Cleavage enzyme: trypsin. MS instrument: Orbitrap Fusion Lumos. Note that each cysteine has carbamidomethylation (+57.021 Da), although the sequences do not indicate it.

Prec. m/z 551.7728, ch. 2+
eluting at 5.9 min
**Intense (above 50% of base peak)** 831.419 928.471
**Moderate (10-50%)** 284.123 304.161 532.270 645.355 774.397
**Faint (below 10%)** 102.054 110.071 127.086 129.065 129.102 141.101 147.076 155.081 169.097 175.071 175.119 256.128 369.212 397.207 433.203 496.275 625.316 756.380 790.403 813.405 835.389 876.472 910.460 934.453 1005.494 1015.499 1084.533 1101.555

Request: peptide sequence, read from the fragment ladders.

The precursor at m/z 551.7728 with charge 2+ has a neutral mass of 1101.531 Da.

y series, read from the C-terminus, starting from water plus a proton (19.018):
y1 175.119: +156.101 = R
y2 304.161: +129.042 = E
y3 433.203: +129.042 = E
y4 532.270: +99.067 = V
y5 645.355: +113.085 = L/I
y6 774.397: +129.042 = E
y7 831.419: +57.022 = G
y8 928.471: +97.052 = P
y9 1015.499: +87.028 = S
MH+ exceeds the last y ion by 87.04, corresponding to S

The assignment is SSPGEIVEER, and calculation gives its mass as 1101.530 Da. Telling L from I takes more than these masses.

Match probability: 0.99
Interpreted peaks: y1 at 175.119; y2 at 304.161; y3 at 433.203; y4 at 532.270; y5 at 645.355; y6 at 774.397; y7 at 831.419; y8 at 928.471; y9 at 1015.499; b2 at 175.071; y6-H2O at 756.380; y7-H2O at 813.405; y8-H2O at 910.460; a2 at 147.076; PG-CO internal at 127.086; PG internal at 155.081; PGE internal at 284.123; PGEI internal at 397.207; PGEIV internal at 496.275; PGEIVE internal at 625.316; imm E at 102.054